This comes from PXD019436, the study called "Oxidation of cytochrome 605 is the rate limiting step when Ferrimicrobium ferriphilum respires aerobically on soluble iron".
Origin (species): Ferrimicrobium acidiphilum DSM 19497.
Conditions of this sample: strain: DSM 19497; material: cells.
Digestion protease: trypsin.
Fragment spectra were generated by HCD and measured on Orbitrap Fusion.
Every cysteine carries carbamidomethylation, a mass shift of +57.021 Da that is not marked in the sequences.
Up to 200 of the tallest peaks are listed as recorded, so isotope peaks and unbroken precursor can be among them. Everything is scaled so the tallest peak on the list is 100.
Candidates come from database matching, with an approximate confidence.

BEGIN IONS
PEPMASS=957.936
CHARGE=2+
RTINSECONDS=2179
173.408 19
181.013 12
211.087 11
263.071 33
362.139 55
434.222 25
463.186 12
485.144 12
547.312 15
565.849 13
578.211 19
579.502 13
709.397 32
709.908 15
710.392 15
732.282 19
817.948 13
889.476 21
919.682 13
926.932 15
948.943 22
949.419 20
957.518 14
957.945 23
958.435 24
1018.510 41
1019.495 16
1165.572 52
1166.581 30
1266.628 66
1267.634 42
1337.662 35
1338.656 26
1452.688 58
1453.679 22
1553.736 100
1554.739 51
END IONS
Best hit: M[Oxidation]DVTDATFEQDVIEASK
Estimated confidence: confident
Modifications: oxidation on M1; Elemental formula: C80H127N19O33S; Theoretical neutral mass: 1913.8564 Da; Intensity explained: 75%; Bonds covered: 10 of 16; Protein: Thioredoxin (trxA1, A0A0D8FWZ9); Position in protein: 3-19; Organism: Ferrimicrobium acidiphilum; Cleavage: one end was not made by the enzyme; Order not shown by the fragments: M1-D2, Q10-V12, E14-K17
What each peak is: b2 263.071 | b3 362.139 | y4 434.222 | b4 463.186 | y5 547.312 | b5 578.211 | b7-H2O 732.282 | y8 889.476 | parent-H2O^2 948.943 | parent-NH3^2 949.419 | y9 1018.510 | y10 1165.572 | y10 isotope 1166.581 | y11 1266.628 | y11 isotope 1267.634 | y12 1337.662 | y12 isotope 1338.656 | y13 1452.688 | y13 isotope 1453.679 | y14 1553.736 | y14 isotope 1554.739